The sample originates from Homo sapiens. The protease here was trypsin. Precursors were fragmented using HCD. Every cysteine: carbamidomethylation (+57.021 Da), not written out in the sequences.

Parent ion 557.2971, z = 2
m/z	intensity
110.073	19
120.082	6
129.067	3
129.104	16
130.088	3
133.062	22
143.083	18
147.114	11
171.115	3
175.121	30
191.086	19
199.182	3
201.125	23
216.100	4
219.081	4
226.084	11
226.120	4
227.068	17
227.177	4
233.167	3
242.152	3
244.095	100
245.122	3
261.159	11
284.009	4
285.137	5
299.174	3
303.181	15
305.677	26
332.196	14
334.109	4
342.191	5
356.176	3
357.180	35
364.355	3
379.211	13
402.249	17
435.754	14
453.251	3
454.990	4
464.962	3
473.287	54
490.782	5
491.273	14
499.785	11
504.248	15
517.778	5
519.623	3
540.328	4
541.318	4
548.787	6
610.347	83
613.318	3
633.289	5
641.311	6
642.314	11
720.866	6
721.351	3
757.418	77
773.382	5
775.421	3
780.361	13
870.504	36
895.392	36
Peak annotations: y1 +R = 175.12 | y2 +Q = 303.18 | y3 +V = 402.25 | y4 +A = 473.29 | y5 +H = 610.35 | y5++ = 305.68 | y6 +F = 757.42 | y6++ = 379.21 | y7 +L = 870.50 | y7++ = 435.75 | y8++ +Q = 499.79 | b2 +N(deam)Q = 244.10 | b3 +L = 357.18 | b4 +F = 504.25 | b5 +H = 641.31 | y8-NH3++ = 491.27 | b2-H2O = 226.08 | b2-NH3 = 227.07 | a2 = 216.10 | a5 = 613.32 | prec-NH3++ = 548.79 | int AV = 171.12 | int QL = 242.15 | int FH = 285.14 | int AVQ = 299.17 | int FHA = 356.18 | immonium H = 110.07 | immonium F = 120.08
Peptide call: N(deam)QLFHAVQR
Reliability: 98%
Neutral mass: 1112.580 Da | Order not fixed by the main ion series: none